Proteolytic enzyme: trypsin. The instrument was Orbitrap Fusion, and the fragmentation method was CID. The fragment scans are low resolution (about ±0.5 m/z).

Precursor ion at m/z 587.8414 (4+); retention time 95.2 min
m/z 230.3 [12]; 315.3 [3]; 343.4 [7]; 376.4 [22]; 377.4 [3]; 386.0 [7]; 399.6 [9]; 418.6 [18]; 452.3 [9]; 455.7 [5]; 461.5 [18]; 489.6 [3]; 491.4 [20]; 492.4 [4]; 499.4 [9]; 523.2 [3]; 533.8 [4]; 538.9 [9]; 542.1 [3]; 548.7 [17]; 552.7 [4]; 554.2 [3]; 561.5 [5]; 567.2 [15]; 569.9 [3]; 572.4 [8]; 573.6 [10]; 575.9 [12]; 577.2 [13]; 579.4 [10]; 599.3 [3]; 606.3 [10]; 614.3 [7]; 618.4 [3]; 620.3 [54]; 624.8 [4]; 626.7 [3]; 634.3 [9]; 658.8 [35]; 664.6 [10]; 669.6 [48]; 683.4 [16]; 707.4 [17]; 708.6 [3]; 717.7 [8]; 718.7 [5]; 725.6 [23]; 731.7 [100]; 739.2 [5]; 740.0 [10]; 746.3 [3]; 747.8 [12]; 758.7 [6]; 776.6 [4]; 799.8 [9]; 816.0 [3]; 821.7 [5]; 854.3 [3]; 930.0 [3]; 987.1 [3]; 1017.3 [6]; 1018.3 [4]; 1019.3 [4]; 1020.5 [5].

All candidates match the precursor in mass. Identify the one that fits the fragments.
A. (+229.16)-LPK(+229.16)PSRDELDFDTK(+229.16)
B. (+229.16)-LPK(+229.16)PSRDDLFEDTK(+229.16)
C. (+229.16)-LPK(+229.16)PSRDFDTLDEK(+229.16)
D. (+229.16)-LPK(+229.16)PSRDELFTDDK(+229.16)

Choose D, (+229.16)-LPK(+229.16)PSRDELFTDDK(+229.16).

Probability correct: 99%
Fragment annotation: [(376.4, "y1"), (491.4, "y2"), (606.3, "y3"), (707.4, "y4"), (776.6, "y11++"), (669.6, "y13+++"), (343.4, "b1"), (399.6, "b3++"), (418.6, "b7+++"), (461.5, "b8+++"), (747.8, "b9++"), (821.7, "b10++"), (620.3, "b12+++"), (987.1, "b13++"), (658.8, "b13+++"), (315.3, "a1"), (377.4, "y1 13C"), (492.4, "y2 13C")]